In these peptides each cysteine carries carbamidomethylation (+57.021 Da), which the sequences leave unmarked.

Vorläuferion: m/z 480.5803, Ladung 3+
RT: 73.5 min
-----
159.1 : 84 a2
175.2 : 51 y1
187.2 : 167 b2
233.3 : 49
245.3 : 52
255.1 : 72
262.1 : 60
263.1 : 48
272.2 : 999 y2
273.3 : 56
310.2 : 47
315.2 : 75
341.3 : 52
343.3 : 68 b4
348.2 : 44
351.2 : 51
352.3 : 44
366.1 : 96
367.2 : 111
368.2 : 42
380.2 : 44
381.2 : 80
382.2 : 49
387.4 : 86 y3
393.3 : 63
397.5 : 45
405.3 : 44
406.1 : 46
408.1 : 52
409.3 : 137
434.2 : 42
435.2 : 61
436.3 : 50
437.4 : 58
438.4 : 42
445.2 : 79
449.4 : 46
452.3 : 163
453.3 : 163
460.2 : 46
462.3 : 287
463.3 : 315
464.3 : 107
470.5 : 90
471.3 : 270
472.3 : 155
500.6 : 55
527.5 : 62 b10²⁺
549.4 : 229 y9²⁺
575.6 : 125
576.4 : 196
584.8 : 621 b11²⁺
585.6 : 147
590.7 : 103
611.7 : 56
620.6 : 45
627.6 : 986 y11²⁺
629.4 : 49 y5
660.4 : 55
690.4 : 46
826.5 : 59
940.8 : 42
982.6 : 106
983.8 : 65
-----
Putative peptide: GEGVLHFAELDPR
How sure: 99%
Formula: C64H98N18O20
Calculated monoisotopic mass: 1438.7205 Da
Error: -1.0 ppm
Bonds covered: 6 of 12
Order not fixed by the main ion series: G1-E2, G3-V4, L5-A8, E9-L10

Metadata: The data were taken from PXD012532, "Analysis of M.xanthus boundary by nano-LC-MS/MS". Sampled organism(s): Myxococcus xanthus DK 1622. Sample details: strain: DK1622; material: colony cells from interaction zone; medium: CTT agar (1.5%); pairing: wild type with wild type (non-boundary); genotype: wild type. The sample was digested using trypsin. The instrument in this experiment was LTQ Orbitrap Velos; ions were fragmented by CID. Fragments were measured at unit resolution, so match them within 0.5 m/z.